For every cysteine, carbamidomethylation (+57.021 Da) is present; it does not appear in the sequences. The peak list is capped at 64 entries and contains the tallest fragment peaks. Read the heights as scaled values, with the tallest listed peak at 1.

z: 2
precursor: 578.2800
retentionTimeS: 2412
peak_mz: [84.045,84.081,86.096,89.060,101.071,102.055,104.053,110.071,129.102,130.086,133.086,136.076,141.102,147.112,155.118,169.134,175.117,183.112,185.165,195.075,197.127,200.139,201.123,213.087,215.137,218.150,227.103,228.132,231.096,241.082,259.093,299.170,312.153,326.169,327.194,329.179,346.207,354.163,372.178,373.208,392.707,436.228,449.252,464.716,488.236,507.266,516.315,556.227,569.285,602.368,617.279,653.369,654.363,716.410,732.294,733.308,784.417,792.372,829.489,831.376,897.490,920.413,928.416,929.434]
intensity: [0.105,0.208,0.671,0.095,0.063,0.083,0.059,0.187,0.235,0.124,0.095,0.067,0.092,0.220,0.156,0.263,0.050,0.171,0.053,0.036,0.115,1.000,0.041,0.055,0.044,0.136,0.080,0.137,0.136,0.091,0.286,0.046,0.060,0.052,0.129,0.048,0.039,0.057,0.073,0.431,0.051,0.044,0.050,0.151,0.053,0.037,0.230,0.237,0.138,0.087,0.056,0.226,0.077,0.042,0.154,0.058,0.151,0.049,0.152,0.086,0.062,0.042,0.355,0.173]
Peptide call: NIPVDEDPEK
Chance of being right: 0.99
Calculated monoisotopic mass: 1154.5455 Da
Precursor mass error: -0.1 ppm
Cleavages seen: 7 of 9
Precursor neutral mass: 1154.545 Da
Marked peaks: 200.14 a2, 86.10 imm L/I, 373.21 y3, 928.42 y8, 169.13 int. PV-CO, 556.23 int. PVDED, 129.10 y1-H2O, 147.11 y1, 84.08 imm K-NH3, 732.29 y6, 464.72 y8++, 569.29 parent-H2O++, 228.13 b2, 130.09 y1-NH3, 197.13 int. PV, 84.05 imm E-H2O, 831.38 y7, 102.06 imm E, 227.10 int. PE, 312.15 int. PVD, 617.28 y5, 213.09 int. DP, 488.24 y4

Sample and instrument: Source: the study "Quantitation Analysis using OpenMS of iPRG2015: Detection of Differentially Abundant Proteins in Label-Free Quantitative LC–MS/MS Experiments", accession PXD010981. The sample was sourced from Saccharomyces cerevisiae. The peptides come from proteins digested with trypsin. Mass spectrometer Q Exactive, fragmentation HCD.